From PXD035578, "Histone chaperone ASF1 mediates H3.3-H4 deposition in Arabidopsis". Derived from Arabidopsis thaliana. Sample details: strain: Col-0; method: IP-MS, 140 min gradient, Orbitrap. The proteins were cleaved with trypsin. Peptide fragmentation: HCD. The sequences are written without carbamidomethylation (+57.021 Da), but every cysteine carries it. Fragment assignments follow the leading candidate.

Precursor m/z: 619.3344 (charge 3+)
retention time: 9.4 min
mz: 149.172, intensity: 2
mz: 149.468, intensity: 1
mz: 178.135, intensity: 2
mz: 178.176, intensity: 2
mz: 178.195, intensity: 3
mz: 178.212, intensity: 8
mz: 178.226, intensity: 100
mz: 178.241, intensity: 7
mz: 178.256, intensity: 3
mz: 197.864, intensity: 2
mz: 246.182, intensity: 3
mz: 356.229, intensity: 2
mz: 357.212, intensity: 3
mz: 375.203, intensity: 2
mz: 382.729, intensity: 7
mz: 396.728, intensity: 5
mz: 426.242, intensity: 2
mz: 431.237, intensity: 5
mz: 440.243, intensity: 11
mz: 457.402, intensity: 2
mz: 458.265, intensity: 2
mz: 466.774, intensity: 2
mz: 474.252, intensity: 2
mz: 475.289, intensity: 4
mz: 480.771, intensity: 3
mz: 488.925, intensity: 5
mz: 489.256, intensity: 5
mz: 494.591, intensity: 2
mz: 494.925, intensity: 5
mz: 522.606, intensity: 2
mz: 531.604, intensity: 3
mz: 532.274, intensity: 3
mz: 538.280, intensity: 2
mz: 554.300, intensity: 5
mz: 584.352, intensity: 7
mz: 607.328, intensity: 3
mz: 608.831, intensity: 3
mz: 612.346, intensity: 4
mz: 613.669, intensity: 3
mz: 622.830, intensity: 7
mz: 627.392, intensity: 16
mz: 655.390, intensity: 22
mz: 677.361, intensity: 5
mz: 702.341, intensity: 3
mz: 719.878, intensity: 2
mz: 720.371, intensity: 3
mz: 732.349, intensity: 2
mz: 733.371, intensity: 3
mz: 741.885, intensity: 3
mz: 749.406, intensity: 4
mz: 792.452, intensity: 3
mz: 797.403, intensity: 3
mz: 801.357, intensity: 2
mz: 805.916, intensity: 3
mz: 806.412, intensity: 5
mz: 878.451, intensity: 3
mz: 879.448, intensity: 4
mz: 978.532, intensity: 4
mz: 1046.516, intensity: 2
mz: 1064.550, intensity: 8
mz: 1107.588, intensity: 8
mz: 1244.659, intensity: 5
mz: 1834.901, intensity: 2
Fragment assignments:
- y2, 246.182
- y4, 475.289
- y5, 612.346
- y6, 749.406
- y6 2+, 375.203
- y7, 878.451
- y8 2+, 489.256
- y9, 1064.550
- b5, 584.352
- b6, 655.390
- b7, 792.452
- b7 2+, 396.728
- b8 2+, 440.243
- b10, 1107.588
- b10 2+, 554.300
- b11, 1244.659
- b11 2+, 622.830
- b13 2+, 741.885
- b14 2+, 805.916
- y3-H2O, 356.229
- y3-NH3, 357.212
- y4-NH3, 458.265
- b8-H2O 2+, 431.237
- b9-H2O 2+, 480.771
- b13-NH3 2+, 733.371
- b14-NH3 2+, 797.403
- a6, 627.392
- prec-NH3 3+, 613.669
- b14 2+ isotope, 806.412
Proposed peptides:
  RVLTNAHSVEHHTQVK	99%
Modifications: none; Molecular formula: C79H130N28O24; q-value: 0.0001; Order not shown by the fragments: R1-N5, V15-K16